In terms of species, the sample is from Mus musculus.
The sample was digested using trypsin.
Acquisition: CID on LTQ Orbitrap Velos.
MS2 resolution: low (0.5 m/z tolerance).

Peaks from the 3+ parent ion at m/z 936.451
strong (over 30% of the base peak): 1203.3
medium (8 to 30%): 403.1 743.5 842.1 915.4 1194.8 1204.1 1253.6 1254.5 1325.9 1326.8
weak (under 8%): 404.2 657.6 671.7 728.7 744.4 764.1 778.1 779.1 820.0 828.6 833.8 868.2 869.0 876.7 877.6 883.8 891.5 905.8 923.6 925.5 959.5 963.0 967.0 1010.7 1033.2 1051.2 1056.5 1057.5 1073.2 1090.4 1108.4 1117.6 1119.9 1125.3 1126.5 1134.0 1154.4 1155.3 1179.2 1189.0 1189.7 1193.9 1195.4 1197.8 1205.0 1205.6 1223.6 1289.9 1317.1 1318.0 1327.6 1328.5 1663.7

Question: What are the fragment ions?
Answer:
  1203.3 b20++
  403.1 y2+
  1194.8 b9-H2O+ or b20-NH3++
  1254.5 y21++
  743.5 b5+
  1253.6 y10+
  915.4 b14-NH3++
  842.1 b13++
  876.7 y14++
  728.7 b11++
  967.0 b15++
  404.2 y2+ isotope
  778.1 b12++
  923.6 b14++
  1317.1 b21++
  1056.5 b8+
  1033.2 y17++
  1010.7 b16++
  1197.8 y20++
  1057.5 b8+ isotope
  1125.3 y9+
  744.4 b5+ isotope

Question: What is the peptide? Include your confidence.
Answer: [TMT6plex]-ALQSNPSERENVQYSSVNGDC[Nethylmaleimide]R - near certain

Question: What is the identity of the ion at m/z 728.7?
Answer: The peak at m/z 728.7 comes from b11++, that is, the first 11 residues (ALQSNPSEREN), charge 2+.